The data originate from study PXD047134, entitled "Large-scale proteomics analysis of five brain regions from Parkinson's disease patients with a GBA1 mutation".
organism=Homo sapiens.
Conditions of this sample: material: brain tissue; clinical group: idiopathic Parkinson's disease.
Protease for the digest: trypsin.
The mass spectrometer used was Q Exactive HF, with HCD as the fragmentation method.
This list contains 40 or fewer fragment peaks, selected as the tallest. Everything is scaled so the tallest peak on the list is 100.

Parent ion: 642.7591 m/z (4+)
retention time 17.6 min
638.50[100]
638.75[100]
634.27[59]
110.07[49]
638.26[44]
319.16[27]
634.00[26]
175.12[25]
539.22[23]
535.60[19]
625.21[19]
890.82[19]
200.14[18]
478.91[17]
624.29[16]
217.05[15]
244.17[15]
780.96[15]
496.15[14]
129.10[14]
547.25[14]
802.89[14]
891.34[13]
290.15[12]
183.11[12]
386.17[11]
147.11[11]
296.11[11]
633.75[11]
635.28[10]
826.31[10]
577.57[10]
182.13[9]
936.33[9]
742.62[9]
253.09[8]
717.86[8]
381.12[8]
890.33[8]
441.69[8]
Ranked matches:
- QVDHENDDADREDEEHSQEDR (prob. 90%)
PTMs: none
Molecular formula: C98H146N34O48
Source protein: DmX-like protein 2 (DMXL2, Q8TDJ6)
Organism: Homo sapiens
Precursor neutral mass: 2567.007 Da
Residues the ladder does not order: Q1-V2, H4-D7, A9-E15, H16-S17, Q18-E19
Annotation: 175.12 (y1), 290.15 (y2), 547.25 (y4), 386.17 (y6^2), 539.22 (y13^3), 577.57 (y14^3), 742.62 (y18^3), 780.96 (y19^3), 441.69 (y7-18^2), 936.33 (b8-17), 826.31 (b14-17^2), 890.33 (b15-18^2), 890.82 (b15-17^2), 200.14 (a2), 638.26 (precursor-18^4), 638.50 (precursor-17^4), 253.09 (DH internal), 110.07 (Imm-H), 638.75 (precursor-17^4 isotope)